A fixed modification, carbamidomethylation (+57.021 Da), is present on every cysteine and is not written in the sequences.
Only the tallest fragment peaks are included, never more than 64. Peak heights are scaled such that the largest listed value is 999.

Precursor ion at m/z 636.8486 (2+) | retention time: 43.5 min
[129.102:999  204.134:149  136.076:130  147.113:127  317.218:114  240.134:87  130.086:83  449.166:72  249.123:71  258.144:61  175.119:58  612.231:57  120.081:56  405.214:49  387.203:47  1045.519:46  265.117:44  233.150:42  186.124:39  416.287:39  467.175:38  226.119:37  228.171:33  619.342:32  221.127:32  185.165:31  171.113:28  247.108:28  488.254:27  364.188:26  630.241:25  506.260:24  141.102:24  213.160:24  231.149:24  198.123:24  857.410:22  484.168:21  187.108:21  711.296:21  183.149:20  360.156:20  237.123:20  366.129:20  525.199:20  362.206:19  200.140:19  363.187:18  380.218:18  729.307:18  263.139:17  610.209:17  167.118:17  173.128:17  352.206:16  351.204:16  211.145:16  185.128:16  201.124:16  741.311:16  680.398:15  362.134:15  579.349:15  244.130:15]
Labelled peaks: 147.11 is y1; 204.13 is y2; 317.22 is y3; 416.29 is y4; 579.35 is y5; 680.40 is y6; 1045.52 is y9; 228.17 is b2; 857.41 is b7; 129.10 is y1-H2O; 130.09 is y1-NH3; 186.12 is y2-H2O; 187.11 is y2-NH3; 211.15 is b2-NH3; 364.19 is int(TYV); 366.13 is int(SDY); 467.18 is int(SDYT); 136.08 is immonium Y
Peptide candidates:
* VKSDYTYVLGK, 99%
Theoretical neutral mass: 1271.6762 Da; Mass error: +5.1 ppm; Bond coverage: 7 of 10

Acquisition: The digesting enzyme was trypsin. The mass spectrometer was Q Exactive.